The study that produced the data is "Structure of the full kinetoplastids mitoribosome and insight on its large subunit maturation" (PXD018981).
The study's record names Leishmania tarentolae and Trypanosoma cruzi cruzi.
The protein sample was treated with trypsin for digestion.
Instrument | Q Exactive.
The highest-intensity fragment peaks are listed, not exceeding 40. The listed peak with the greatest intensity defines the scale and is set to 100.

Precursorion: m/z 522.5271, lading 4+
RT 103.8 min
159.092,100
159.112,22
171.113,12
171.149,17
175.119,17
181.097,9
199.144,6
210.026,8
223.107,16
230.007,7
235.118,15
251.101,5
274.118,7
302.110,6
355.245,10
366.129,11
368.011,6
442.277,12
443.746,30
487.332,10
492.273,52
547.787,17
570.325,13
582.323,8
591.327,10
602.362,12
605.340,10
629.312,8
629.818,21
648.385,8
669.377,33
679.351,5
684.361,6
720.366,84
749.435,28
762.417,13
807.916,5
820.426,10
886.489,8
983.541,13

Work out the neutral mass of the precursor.
Mass (neutral) 2086.079 Da, computed as (m/z − 1.00728) × 4.

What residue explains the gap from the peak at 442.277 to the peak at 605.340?
For a gap of 163.063, the match is tyrosine (Y), with residue mass 163.063.

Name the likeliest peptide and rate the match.
RVVSYDWPTPHFDALKR
Assignment confidence: high
Alternative assignments: none

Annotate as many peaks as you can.
175.119: y1 | 487.332: y4 | 602.362: y5 | 749.435: y6 | 886.489: y7 | 443.746: y7²⁺ | 983.541: y8 | 492.273: y8²⁺ | 591.327: y10²⁺ | 684.361: y11²⁺ | 355.245: b3 | 442.277: b4 | 605.340: b5 | 720.366: b6 | 582.323: y10-H2O²⁺ | 171.149: internal-VV-CO | 199.144: internal-VV | 223.107: internal-SY-CO | 235.118: internal-PH | 251.101: internal-SY | 366.129: internal-SYD | 159.092: W immonium